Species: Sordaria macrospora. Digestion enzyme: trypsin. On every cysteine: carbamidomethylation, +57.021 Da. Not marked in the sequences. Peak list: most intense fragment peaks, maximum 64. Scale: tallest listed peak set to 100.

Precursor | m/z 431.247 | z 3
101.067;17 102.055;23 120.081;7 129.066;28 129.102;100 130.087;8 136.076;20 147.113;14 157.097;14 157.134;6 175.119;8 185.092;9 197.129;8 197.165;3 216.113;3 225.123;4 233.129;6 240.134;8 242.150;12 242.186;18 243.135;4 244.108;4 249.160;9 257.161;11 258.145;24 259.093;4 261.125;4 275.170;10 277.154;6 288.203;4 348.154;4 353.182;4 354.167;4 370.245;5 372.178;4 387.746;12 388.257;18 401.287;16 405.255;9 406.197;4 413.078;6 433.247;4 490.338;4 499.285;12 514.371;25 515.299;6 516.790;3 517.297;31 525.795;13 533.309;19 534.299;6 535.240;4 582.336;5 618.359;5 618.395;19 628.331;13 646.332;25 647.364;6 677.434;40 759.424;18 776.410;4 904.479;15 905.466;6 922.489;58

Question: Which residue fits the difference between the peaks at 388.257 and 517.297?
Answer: The interval measures 129.040 and matches glutamate (E), residue mass 129.043.

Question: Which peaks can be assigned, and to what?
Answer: 102.055: imm(E) | 129.066: b2 | 129.102: y1-H2O | 130.087: y1-NH3 | 136.076: imm(Y) | 147.113: y1 | 225.123: int LE-H2O | 242.150: b3 | 242.186: int LK | 243.135: int LE | 249.160: int YL-CO | 257.161: y2-H2O | 258.145: y2-NH3 | 259.093: int EE | 275.170: y2 | 277.154: int YL | 354.167: int LEE-H2O | 370.245: b4 | 372.178: int LEE | 388.257: y3 | 406.197: int YLE | 499.285: y4-H2O | 515.299: b5-H2O | 516.790: y8-H2O++ | 517.297: y4 | 525.795: y8++ | 533.309: b5 | 535.240: int YLEE | 582.336: y9++ | 628.331: y5-H2O | 759.424: y6 | 904.479: b8 | 905.466: y7-NH3 | 922.489: y7

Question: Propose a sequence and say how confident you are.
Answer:
* GALKYLEELQK - high, 99%

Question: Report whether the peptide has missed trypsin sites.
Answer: Total missed: 1 (after K4).